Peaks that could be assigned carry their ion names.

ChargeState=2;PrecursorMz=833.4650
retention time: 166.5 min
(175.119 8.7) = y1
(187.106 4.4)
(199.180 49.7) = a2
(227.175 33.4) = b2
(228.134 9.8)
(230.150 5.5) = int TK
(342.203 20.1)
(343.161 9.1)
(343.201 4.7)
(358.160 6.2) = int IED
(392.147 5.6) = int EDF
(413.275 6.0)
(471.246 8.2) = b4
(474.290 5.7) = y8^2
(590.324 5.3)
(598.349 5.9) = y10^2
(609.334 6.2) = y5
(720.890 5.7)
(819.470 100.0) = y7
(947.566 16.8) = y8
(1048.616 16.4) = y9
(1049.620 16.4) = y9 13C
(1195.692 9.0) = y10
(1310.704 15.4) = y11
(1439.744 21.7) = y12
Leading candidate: IIEDFTKPLSLSFR
Chance of being right: 98%
Chemical formula: C78H124N18O22 | Calculated mass: 1664.9138 Da | Error: +1.0 ppm | Intensity explained: 84% | Cleavages seen: 8 of 13 | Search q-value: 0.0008 | Measured neutral mass: 1664.915 Da | Stretches of unproven order: P8-L9, S10-F13

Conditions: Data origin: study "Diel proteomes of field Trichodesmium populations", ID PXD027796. Conditions of this sample: organism: Trichodesmium; material: colonies of mixed morphology; setting: open ocean surface, subtropical Atlantic; extract: SDS protein extract, tryptic digest. Cleavage enzyme: trypsin. MS instrument: Q Exactive HF.